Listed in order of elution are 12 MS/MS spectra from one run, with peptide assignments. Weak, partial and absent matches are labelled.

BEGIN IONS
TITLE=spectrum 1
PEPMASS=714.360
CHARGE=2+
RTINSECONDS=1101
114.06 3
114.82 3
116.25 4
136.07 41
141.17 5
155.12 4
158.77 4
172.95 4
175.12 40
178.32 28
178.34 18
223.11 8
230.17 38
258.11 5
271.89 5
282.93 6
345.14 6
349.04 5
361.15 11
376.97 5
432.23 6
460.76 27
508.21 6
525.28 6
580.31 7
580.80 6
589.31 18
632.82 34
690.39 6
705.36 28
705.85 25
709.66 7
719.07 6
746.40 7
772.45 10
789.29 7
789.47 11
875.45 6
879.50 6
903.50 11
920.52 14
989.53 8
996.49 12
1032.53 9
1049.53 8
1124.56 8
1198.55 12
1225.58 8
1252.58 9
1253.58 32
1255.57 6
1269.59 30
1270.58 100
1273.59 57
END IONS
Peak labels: [(175.12, "y1 +R"), (432.23, "y3 +QE"), (789.47, "y4 +K[TMT6plex]"), (920.52, "y5 +M"), (460.76, "y5²⁺"), (525.28, "y6²⁺ +E"), (589.31, "y7²⁺ +Q"), (632.82, "y8²⁺ +S"), (508.21, "b4"), (996.49, "b6 +MK[TMT6plex]"), (1124.56, "b7 +Q"), (1253.58, "b8 +E"), (772.45, "y4-NH3"), (903.50, "y5-NH3"), (1032.53, "y6-NH3"), (580.31, "y7-H2O²⁺"), (580.80, "y7-NH3²⁺"), (361.15, "b3-H2O"), (223.11, "a2"), (705.36, "p-H2O²⁺"), (705.85, "p-NH3²⁺"), (258.11, "int(QE)"), (345.14, "int(SQE)"), (136.07, "immonium Y"), (230.17, "tag ion")]
Suggested sequence: YSQEMK[TMT6plex]QER (99%)

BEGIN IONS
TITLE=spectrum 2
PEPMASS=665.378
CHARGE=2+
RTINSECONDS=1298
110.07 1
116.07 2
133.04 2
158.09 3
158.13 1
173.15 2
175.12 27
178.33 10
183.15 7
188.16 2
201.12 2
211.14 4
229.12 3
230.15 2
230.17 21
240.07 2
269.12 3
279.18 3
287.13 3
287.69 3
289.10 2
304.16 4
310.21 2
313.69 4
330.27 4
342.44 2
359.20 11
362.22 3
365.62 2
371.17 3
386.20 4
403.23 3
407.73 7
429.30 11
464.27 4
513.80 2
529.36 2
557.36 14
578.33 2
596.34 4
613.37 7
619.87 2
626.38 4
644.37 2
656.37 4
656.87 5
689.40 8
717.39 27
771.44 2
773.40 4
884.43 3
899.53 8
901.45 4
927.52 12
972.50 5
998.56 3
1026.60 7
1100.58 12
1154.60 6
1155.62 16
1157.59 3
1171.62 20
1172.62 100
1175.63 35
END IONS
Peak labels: [(175.12, "y1 +R"), (304.16, "y2 +E"), (403.23, "y3 +V"), (613.37, "y5 +PI"), (773.40, "y6 +C[Carbamidomethyl]"), (901.45, "y7 +Q"), (972.50, "y8 +A"), (429.30, "b2 +[TMT6plex]-KA"), (557.36, "b3 +Q"), (717.39, "b4 +C[Carbamidomethyl]"), (359.20, "b4²⁺"), (407.73, "b5²⁺ +P"), (927.52, "b6 +I"), (464.27, "b6²⁺"), (1026.60, "b7 +V"), (513.80, "b7²⁺"), (158.09, "y1-NH3"), (287.13, "y2-NH3"), (386.20, "y3-NH3"), (596.34, "y5-NH3"), (884.43, "y7-NH3"), (330.27, "a1"), (529.36, "a3"), (689.40, "a4"), (899.53, "a6"), (656.37, "p-H2O²⁺"), (656.87, "p-NH3²⁺"), (183.15, "int(PI-CO)"), (201.12, "int(VE-CO)"), (211.14, "int(PI)"), (229.12, "int(VE)"), (289.10, "int(QC[Carbamidomethyl])"), (310.21, "int(PIV)"), (371.17, "int(C[Carbamidomethyl]PI)"), (133.04, "immonium C(cam)"), (230.17, "tag ion")]
Suggested sequence: [TMT6plex]-KAQC[Carbamidomethyl]PIVER (70%); or K[TMT6plex]AQC[Carbamidomethyl]PIVER (25%)

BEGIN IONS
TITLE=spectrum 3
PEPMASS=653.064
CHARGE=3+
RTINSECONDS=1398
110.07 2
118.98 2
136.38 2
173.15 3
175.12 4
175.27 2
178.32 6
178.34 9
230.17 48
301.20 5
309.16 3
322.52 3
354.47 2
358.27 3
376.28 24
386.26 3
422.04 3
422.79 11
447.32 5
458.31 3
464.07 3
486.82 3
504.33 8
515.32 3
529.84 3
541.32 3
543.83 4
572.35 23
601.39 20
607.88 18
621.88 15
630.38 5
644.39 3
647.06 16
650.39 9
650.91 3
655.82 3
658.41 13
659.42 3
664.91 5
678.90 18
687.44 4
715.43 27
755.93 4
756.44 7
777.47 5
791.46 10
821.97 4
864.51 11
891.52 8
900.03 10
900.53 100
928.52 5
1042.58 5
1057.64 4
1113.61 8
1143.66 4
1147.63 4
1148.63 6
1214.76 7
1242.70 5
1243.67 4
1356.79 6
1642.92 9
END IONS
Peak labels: [(376.28, "y1 +K[TMT6plex]"), (447.32, "y2 +A"), (504.33, "y3 +G"), (601.39, "y4 +P"), (301.20, "y4²⁺"), (658.41, "y5 +G"), (715.43, "y6 +G"), (1042.58, "y11"), (1113.61, "y12 +A"), (358.27, "b1 +[TMT6plex]-K"), (422.79, "b3²⁺ +K[TMT6plex]E"), (458.31, "b4²⁺ +A"), (486.82, "b5²⁺ +G"), (515.32, "b6²⁺ +G"), (543.83, "b7²⁺ +G"), (572.35, "b8²⁺ +G"), (621.88, "b9²⁺ +V"), (650.39, "b10²⁺ +G"), (1356.79, "b11 +G"), (678.90, "b11²⁺"), (755.93, "b13²⁺ +PG"), (791.46, "b14²⁺ +A"), (647.06, "p-H2O³⁺"), (230.17, "tag ion")]
Suggested sequence: [TMT6plex]-KK[TMT6plex]EAGGGGVGGPGAK[TMT6plex] (95%)

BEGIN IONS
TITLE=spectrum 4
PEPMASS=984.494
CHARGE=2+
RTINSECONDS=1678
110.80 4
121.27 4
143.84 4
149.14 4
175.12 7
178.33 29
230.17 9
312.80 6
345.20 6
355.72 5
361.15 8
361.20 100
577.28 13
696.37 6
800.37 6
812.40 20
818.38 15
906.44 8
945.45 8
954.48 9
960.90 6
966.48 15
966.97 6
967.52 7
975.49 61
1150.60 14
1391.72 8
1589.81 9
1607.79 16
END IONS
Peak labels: [(175.12, "y1 +R"), (361.20, "y2 +W"), (577.28, "y4 +TD"), (1150.60, "y7 +K[TMT6plex]TD"), (812.40, "y11²⁺"), (345.20, "b1 +[TMT6plex]-N[Deamidated]"), (818.38, "b5"), (1391.72, "b8 +K[TMT6plex]TD"), (696.37, "b8²⁺"), (1607.79, "b10 +TD"), (800.37, "b5-H2O"), (975.49, "p-H2O²⁺"), (230.17, "tag ion")]
Suggested sequence: [TMT6plex]-N[Deamidated]RDSDK[TMT6plex]TDTDWR (75%); or something else (25%)

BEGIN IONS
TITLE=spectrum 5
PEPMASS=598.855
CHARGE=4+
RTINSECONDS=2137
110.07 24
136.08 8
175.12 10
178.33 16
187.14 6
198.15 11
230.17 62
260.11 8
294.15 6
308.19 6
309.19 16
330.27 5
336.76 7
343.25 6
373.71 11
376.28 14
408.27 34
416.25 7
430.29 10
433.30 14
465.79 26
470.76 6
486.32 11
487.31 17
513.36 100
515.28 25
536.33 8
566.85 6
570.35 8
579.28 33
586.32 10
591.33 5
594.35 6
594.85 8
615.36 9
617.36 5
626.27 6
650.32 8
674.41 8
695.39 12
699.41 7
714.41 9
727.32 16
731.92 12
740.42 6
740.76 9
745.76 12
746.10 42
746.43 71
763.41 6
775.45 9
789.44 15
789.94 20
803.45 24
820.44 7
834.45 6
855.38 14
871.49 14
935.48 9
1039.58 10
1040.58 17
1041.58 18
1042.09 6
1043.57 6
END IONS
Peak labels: [(376.28, "y1 +K[TMT6plex]"), (433.30, "y2 +G"), (570.35, "y3 +H"), (714.41, "y5 +GS"), (536.33, "y6²⁺ +K[TMT6plex]"), (731.92, "y9²⁺ +YVE"), (789.44, "y10²⁺ +D"), (408.27, "b3²⁺ +[TMT6plex]-K[TMT6plex]IN[Deamidated]"), (465.79, "b4²⁺ +D"), (594.35, "p-H2O⁴⁺"), (110.07, "immonium H"), (136.08, "immonium Y"), (230.17, "tag ion"), (789.94, "y10²⁺+i")]
Suggested sequence: [TMT6plex]-K[TMT6plex]IN[Deamidated]DYVEK[TMT6plex]GSHGK[TMT6plex] (98%)

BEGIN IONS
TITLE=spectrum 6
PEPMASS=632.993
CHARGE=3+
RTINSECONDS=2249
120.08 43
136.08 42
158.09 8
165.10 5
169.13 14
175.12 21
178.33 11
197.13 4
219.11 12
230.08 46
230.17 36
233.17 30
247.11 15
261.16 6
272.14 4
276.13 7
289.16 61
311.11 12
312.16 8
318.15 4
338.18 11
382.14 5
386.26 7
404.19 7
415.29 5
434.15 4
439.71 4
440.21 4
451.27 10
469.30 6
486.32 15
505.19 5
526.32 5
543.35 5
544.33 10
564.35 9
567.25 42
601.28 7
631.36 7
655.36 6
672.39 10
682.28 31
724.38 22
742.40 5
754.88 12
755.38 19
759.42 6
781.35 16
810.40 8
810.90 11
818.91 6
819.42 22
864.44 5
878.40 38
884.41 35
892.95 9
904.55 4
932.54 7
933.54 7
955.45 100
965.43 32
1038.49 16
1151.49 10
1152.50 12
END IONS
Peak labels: [(175.12, "y1 +R"), (289.16, "y3 +GG"), (404.19, "y4 +D"), (567.25, "y5 +Y"), (682.28, "y6 +D"), (781.35, "y7 +V"), (878.40, "y8 +P"), (439.71, "y8²⁺"), (965.43, "y9 +S"), (1151.49, "y11 +GE"), (754.88, "y12²⁺ +K[TMT6plex]"), (818.91, "y13²⁺ +Q"), (261.16, "b2 +IF"), (932.54, "b6"), (158.09, "y1-NH3"), (272.14, "y3-NH3"), (810.40, "y13-NH3²⁺"), (233.17, "a2"), (904.55, "a6"), (169.13, "int(PV-CO)"), (197.13, "int(PV)"), (276.13, "int(FQ)"), (312.16, "int(PVD)"), (415.29, "int(K[TMT6plex]G)"), (486.32, "int(QK[TMT6plex])"), (526.32, "int(K[TMT6plex]GE-H2O)"), (543.35, "int(QK[TMT6plex]G)"), (544.33, "int(K[TMT6plex]GE)"), (631.36, "int(K[TMT6plex]GES)"), (672.39, "int(QK[TMT6plex]GE)"), (120.08, "immonium F"), (136.08, "immonium Y"), (230.17, "tag ion"), (440.21, "y8²⁺+i"), (755.38, "y12²⁺+i"), (810.90, "y13-NH3²⁺+i"), (933.54, "b6+i"), (1152.50, "y11+i")]
Suggested sequence: IFQK[TMT6plex]GESPVDYDGGR (99%)

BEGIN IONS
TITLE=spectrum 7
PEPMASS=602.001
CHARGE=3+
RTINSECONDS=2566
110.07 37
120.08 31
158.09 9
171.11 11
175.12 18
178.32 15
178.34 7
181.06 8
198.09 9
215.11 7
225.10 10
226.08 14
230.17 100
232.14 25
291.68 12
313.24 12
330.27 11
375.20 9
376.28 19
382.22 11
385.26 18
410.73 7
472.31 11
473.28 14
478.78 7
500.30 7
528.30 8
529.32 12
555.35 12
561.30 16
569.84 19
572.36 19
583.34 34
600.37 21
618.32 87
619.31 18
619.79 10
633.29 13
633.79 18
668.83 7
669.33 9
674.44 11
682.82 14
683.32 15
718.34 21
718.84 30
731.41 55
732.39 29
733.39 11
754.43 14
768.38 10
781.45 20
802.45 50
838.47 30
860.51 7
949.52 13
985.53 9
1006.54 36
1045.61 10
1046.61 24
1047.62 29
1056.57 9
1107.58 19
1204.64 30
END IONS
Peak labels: [(175.12, "y1 +R"), (232.14, "y2 +G"), (561.30, "y5 +SIE"), (618.32, "y6 +G"), (731.41, "y7 +L"), (802.45, "y8 +A"), (949.52, "y9 +F"), (1006.54, "y10 +G"), (1107.58, "y11 +T"), (1204.64, "y12 +P"), (781.45, "y13²⁺ +K[TMT6plex]"), (838.47, "y14²⁺ +N"), (600.37, "b3 +QNK[TMT6plex]"), (158.09, "y1-NH3"), (225.10, "b2-H2O"), (226.08, "b2-NH3"), (583.34, "b3-NH3"), (291.68, "b3-H2O²⁺"), (985.53, "b7-NH3"), (1056.57, "b8-NH3"), (528.30, "b8-H2O²⁺"), (215.11, "a2"), (171.11, "int(LG)"), (472.31, "int(NK[TMT6plex])"), (120.08, "immonium F"), (230.17, "tag ion")]
Suggested sequence: QNK[TMT6plex]PTGFALGSIEGR (99%)

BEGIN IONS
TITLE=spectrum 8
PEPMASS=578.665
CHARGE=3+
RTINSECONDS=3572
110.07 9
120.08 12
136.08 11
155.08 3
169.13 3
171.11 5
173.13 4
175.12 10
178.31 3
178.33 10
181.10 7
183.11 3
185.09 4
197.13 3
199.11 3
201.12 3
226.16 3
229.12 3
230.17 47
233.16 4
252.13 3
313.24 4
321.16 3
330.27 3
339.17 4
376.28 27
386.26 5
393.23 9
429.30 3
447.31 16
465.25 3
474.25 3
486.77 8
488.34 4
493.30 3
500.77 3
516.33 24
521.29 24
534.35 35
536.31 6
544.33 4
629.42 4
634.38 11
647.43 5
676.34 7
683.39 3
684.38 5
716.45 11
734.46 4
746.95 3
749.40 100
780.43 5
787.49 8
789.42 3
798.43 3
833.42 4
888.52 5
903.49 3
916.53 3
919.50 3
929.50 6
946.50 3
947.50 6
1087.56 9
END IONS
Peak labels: [(376.28, "y1 +K[TMT6plex]"), (447.31, "y2 +A"), (534.35, "y3 +S"), (647.43, "y4 +I"), (716.45, "y5 +S[Dehydrated]"), (787.49, "y6 +A"), (493.30, "y8²⁺ +PT"), (393.23, "b1 +[TMT6plex]-Y"), (521.29, "b2 +Q"), (634.38, "b3 +L"), (749.40, "b4 +D"), (947.50, "b6 +PT"), (1087.56, "b8 +AS[Dehydrated]"), (429.30, "y2-H2O"), (516.33, "y3-H2O"), (629.42, "y4-H2O"), (929.50, "b6-H2O"), (919.50, "a6"), (171.11, "int(PT-CO)"), (173.13, "int(IS-CO)"), (181.10, "int(PT-H2O)"), (183.11, "int(S[Dehydrated]I)"), (199.11, "int(PT)"), (201.12, "int(IS)"), (229.12, "int(LD)"), (339.17, "int(PTAS[Dehydrated])"), (136.08, "immonium Y"), (230.17, "tag ion")]
Suggested sequence: [TMT6plex]-YQLDPTAS[Dehydrated]ISAK[TMT6plex] (65%); or [TMT6plex]-YQLDPT[Dehydrated]ASISAK[TMT6plex] (10%); or something else (25%)

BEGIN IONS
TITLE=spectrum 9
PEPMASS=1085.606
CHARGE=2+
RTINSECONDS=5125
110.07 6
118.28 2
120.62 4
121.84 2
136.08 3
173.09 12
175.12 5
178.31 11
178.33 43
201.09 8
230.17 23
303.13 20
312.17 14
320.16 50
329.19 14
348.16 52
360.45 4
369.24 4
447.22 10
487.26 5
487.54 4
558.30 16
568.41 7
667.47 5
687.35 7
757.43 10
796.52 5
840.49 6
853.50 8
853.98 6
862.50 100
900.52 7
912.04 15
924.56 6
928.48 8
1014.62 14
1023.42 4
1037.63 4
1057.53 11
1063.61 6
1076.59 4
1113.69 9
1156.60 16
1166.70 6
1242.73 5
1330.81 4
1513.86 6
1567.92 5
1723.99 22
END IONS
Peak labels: [(175.12, "y1 +R"), (329.19, "y3 +PG"), (487.26, "y5 +GT"), (558.30, "y6 +A"), (687.35, "y7 +E"), (928.48, "y9 +QI"), (1057.53, "y10 +E"), (1156.60, "y11 +V"), (1014.62, "b6"), (1113.69, "b7 +V"), (1242.73, "b8 +E"), (312.17, "y3-NH3"), (1076.59, "p-H2O²⁺"), (230.17, "tag ion")]
Suggested sequence: [TMT6plex]-QFVPIK[Lactyl]VEQIEAGTPGR (75%); or something else (25%)

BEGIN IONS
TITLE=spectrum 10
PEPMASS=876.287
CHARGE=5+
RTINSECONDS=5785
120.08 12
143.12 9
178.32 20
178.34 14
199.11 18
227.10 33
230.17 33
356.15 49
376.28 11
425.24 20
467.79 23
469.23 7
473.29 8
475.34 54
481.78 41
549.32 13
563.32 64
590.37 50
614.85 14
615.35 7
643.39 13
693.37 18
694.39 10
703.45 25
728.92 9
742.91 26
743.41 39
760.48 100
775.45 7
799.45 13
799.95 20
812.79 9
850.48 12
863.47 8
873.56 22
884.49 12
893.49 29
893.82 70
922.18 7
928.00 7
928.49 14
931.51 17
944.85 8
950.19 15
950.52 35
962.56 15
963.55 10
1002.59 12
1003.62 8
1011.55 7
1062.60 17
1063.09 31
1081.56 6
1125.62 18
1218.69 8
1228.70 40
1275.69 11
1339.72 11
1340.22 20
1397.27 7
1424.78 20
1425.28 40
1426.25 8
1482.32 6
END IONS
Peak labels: [(475.34, "y2 +K[TMT6plex]V"), (590.37, "y3 +D"), (703.45, "y4 +L"), (760.48, "y5 +G"), (873.56, "y6 +L"), (1002.59, "y7 +E"), (1228.70, "y9 +PE"), (614.85, "y9²⁺"), (850.48, "y14²⁺"), (425.24, "b6²⁺"), (962.56, "b7 +I"), (481.78, "b7²⁺"), (1125.62, "b8 +Y"), (563.32, "b8²⁺"), (693.37, "b10²⁺ +PY"), (742.91, "b11²⁺ +V"), (799.45, "b12²⁺ +I"), (863.47, "b13²⁺ +Q"), (928.00, "b14²⁺ +E"), (1062.60, "b16²⁺ +LR"), (1339.72, "b21²⁺"), (893.49, "b21³⁺"), (1424.78, "b23²⁺ +LG"), (950.19, "b23³⁺"), (199.11, "int(PT)"), (227.10, "int(PE)"), (356.15, "int(PEE)"), (469.23, "int(PEEL)"), (473.29, "int(DK[TMT6plex])"), (643.39, "int(GLDK[TMT6plex])"), (230.17, "tag ion"), (743.41, "b11²⁺+i"), (799.95, "b12²⁺+i"), (893.82, "b21³⁺+i"), (928.49, "b14²⁺+i"), (950.52, "b23³⁺+i"), (1340.22, "b21²⁺+i"), (1425.28, "b23²⁺+i")]
Suggested sequence: AGPHK[TMT6plex]EIYPYVIQELRPTLNELGISTPEELGLDK[TMT6plex]V (99%)

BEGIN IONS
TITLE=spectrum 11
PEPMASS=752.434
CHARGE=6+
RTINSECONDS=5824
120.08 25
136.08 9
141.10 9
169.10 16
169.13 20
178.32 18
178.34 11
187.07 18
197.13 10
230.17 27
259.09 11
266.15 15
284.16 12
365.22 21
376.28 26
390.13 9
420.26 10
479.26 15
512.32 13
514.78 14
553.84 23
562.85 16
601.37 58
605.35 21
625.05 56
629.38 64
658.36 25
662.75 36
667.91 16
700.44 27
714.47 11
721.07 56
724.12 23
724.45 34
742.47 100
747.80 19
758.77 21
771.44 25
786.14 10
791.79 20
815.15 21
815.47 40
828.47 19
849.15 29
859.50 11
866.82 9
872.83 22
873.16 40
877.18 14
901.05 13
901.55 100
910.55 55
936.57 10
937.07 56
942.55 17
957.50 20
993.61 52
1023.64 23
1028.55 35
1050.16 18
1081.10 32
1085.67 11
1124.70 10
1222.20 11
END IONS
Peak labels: [(376.28, "y1 +K[TMT6plex]"), (901.55, "y9²⁺"), (601.37, "y9³⁺"), (937.07, "y10²⁺ +A"), (625.05, "y10³⁺"), (993.61, "y11²⁺ +L"), (662.75, "y11³⁺"), (1050.16, "y12²⁺ +L"), (700.44, "y12³⁺"), (1085.67, "y13²⁺ +A"), (724.12, "y13³⁺"), (747.80, "y14³⁺ +A"), (786.14, "y15³⁺ +D"), (815.15, "y16³⁺ +S"), (877.18, "y18³⁺ +SV"), (942.55, "y20³⁺ +PV"), (629.38, "b4"), (742.47, "b5 +L"), (910.55, "b7 +PA"), (1023.64, "b8 +I"), (714.47, "a5"), (141.10, "int(PA-CO)"), (169.10, "int(PA)"), (169.13, "int(PV-CO)"), (187.07, "int(DA)"), (197.13, "int(PV)"), (259.09, "int(EE)"), (266.15, "int(PVS-H2O)"), (284.16, "int(PVS)"), (390.13, "int(MEE)"), (230.17, "tag ion"), (724.45, "y13³⁺+i")]
Suggested sequence: [TMT6plex]-VVSNLPAITMEEVAPVSVSDAALLAPEEIK[TMT6plex]EK[TMT6plex]NK[TMT6plex] isolated at M+1 (90%)

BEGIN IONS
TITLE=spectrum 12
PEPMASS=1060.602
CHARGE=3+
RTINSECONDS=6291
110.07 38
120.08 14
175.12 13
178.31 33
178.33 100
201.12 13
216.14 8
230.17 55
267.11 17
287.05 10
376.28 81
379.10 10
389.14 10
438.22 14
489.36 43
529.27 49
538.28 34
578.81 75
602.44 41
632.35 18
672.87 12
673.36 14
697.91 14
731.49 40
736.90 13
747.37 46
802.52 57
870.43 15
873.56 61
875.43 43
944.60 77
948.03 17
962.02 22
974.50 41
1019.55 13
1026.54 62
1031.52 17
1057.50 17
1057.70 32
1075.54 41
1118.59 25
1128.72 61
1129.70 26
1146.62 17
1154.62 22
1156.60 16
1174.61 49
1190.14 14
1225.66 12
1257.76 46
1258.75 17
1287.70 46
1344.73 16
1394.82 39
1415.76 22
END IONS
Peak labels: [(376.28, "y1 +K[TMT6plex]"), (489.36, "y2 +L"), (602.44, "y3 +L"), (731.49, "y4 +E"), (802.52, "y5 +A"), (873.56, "y6 +A"), (944.60, "y7 +A"), (1057.70, "y8 +L"), (1128.72, "y9 +A"), (1257.76, "y10 +E"), (1394.82, "y11 +H"), (697.91, "y11²⁺"), (632.35, "b3 +[TMT6plex]-SK[Lactyl]D"), (747.37, "b4 +D"), (875.43, "b5 +Q"), (438.22, "b5²⁺"), (974.50, "b6 +V"), (1075.54, "b7 +T"), (538.28, "b7²⁺"), (1174.61, "b8 +V"), (1287.70, "b9 +I"), (1344.73, "b10 +G"), (672.87, "b10²⁺"), (1415.76, "b11 +A"), (736.90, "b12²⁺ +G"), (962.02, "b16²⁺"), (1026.54, "b17²⁺ +E"), (529.27, "b7-H2O²⁺"), (1156.60, "b8-H2O"), (578.81, "b8-H2O²⁺"), (1146.62, "a8"), (201.12, "int(VT)"), (267.11, "int(HE)"), (110.07, "immonium H"), (230.17, "tag ion")]
Suggested sequence: [TMT6plex]-SK[Lactyl]DDQVTVIGAGVTLHEALAAAELLK[TMT6plex] (75%); or something else (25%)

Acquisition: Organism(s): Homo sapiens. The enzyme used for digestion was trypsin. MS instrument: Orbitrap Fusion Lumos | fragmentation: HCD.